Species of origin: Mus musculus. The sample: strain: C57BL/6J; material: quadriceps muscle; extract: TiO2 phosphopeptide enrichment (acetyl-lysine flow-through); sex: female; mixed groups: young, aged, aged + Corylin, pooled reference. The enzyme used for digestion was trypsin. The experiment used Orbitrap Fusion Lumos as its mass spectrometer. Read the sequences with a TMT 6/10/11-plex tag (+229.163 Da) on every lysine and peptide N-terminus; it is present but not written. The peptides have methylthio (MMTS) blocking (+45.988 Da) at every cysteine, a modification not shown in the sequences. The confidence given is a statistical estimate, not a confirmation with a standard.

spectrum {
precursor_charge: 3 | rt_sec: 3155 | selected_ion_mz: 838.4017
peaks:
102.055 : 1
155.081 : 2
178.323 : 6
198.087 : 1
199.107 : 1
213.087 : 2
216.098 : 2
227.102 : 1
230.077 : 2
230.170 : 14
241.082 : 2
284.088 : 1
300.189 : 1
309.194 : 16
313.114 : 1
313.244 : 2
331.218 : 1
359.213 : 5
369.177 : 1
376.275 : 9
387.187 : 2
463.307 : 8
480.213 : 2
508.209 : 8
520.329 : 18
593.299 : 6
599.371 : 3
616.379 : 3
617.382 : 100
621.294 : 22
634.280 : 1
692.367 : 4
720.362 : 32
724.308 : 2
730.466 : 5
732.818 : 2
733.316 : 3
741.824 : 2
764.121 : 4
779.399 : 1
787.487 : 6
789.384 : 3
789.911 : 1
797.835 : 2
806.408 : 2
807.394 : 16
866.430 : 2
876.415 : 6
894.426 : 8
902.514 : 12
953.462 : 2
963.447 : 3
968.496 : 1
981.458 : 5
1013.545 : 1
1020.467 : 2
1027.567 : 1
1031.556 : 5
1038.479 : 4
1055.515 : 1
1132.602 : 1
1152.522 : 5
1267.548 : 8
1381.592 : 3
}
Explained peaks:
376.275: y1
463.307: y2
520.329: y3
617.382: y4
309.194: y4++
730.466: y5
787.487: y6
902.514: y7
1031.556: y8
1132.602: y9
359.213: b1
508.209: b2
621.294: b3
720.362: b4
807.394: b5
894.426: b6
981.458: b7
1038.479: b8
1152.522: b9
1267.548: b10
1381.592: b11
599.371: y4-H2O
300.189: y4-H2O++
1013.545: y8-H2O
789.384: b5-H2O
876.415: b6-H2O
963.447: b7-H2O
1020.467: b8-H2O
331.218: a1
480.213: a2
593.299: a3
692.367: a4
779.399: a5
866.430: a6
953.462: a7
155.081: internal-PG
198.087: internal-NT-H2O
216.098: internal-NT
230.077: internal-ND
102.055: imm. E
230.170: cleaved tag
Suggested sequence: ECLVSSSGNDNTEN[+0.9840]GLPGSK
Est. probability: 99%
Runners-up: none in contention
Mods: deamidation on N14
Monoisotopic mass: 2512.1827 Da
Mass error: +0.2 ppm
Share of listed intensity explained: 89%
Cleavages seen: 19 of 19
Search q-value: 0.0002
Source protein: Sodium channel regulatory subunit beta-4 (Scn4b, Q7M729)
Protein positions: 200-219
Species: Mus musculus
Observed mass: 2512.183 Da
Residues the ladder does not order: none